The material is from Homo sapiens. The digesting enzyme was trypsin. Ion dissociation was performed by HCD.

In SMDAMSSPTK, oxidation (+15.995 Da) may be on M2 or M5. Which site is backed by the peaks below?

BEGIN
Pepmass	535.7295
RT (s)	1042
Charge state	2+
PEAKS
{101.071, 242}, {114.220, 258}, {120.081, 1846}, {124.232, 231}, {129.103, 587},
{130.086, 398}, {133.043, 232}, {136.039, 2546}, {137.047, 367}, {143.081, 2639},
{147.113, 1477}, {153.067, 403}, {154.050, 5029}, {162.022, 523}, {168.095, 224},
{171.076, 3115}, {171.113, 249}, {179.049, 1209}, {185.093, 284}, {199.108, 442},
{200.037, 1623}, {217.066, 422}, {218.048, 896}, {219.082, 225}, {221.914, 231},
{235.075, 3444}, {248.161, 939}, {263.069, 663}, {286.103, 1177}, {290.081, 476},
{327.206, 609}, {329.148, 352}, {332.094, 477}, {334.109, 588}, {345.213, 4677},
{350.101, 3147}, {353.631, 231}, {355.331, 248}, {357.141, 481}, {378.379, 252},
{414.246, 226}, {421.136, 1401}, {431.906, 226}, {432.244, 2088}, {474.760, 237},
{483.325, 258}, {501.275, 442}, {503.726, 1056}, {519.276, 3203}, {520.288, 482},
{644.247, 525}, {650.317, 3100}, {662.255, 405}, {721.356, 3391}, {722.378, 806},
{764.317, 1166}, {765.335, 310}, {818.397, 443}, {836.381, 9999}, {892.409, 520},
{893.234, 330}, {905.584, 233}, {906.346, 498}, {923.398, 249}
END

A modification at M2 accounts for b2 at 235.075, y7 at 721.356 and y8 at 836.381, whereas one at M5 does not. The site turns out to be M2: SM[Oxidation]DAMSSPTK.

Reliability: 0.99
What each peak is: 129.103 [y1-H2O], 130.086 [y1-NH3], 147.113 [y1], 171.076 [b2-CH4SO], 171.113 [internal-PT-CO], 185.093 [internal-SP], 199.108 [internal-PT], 217.066 [b2-H2O], 235.075 [b2], 248.161 [y2], 263.069 [internal-M[Oxidation]D], 286.103 [b3-CH4SO], 327.206 [y3-H2O], 332.094 [b3-H2O], 334.109 [internal-M[Oxidation]DA], 345.213 [y3], 350.101 [b3], 357.141 [b4-CH4SO], 421.136 [b4], 432.244 [y4], 503.726 [parent-CH4SO 2+], 519.276 [y5], 650.317 [y6], 721.356 [y7], 836.381 [y8]